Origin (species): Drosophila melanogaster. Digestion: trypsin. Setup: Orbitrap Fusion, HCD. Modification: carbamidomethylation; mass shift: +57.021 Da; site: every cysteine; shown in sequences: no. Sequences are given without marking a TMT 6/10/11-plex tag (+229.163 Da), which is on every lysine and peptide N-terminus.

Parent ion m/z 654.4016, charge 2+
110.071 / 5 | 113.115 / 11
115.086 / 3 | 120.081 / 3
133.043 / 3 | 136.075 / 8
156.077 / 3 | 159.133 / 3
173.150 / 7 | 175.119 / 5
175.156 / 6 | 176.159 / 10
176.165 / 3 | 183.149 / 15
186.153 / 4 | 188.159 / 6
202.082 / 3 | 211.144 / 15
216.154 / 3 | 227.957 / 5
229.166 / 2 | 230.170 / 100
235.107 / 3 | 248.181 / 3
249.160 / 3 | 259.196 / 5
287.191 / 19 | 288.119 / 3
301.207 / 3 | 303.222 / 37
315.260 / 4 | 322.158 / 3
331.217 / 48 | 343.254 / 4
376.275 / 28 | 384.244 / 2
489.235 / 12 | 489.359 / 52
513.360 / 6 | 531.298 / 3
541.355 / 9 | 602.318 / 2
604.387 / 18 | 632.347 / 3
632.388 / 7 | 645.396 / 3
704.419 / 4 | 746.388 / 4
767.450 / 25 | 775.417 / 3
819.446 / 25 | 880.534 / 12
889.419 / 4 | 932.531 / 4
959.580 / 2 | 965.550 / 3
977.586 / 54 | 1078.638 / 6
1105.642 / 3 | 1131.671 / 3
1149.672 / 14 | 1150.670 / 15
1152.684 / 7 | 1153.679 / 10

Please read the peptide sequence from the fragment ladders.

With a charge of 2+, the precursor at m/z 654.4016 amounts to 1306.789 Da as a neutral molecule.

y-ion series, C-terminus onward, starting at 19.018 (water plus a proton):
y1 376.275: +357.257 = K(+229.16)
y2 489.359: +113.084 = L/I
y3 604.387: +115.028 = D
y4 767.450: +163.063 = Y
y5 880.534: +113.084 = L/I
y6 977.586: +97.052 = P
Between the last y ion and the whole peptide (MH+): 330.21 = T with the terminal +229.16

The b series is read from the N-terminus and starts from a proton (1.007):
b1 331.217: +330.210 = T with the terminal +229.16
b3 541.355: +210.138 = a gap that may be L/I + P (this step gives no order)
b4 704.419: +163.064 = Y
b5 819.446: +115.027 = D
b6 932.531: +113.085 = L/I
MH+ less water exceeds the last b ion by 357.25, corresponding to K(+229.16)

So the match is TPLYDLK, and its mass works out to 1306.790 Da. Telling L from I takes more than these masses.

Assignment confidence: 99%
Peak labels: imm(Y) (136.075), internal PL-CO (183.149), internal PL (211.144), intact tag (230.170), a1 (303.222), b1 (331.217), y1 (376.275), internal PLYD (489.235), y2 (489.359), a3 (513.360), b3 (541.355), internal PLYDL (602.318), y3 (604.387), p-H2O^2 (645.396), b4 (704.419), y4 (767.450), b5 (819.446), y5 (880.534), b6 (932.531), y6-H2O (959.580), y6 (977.586)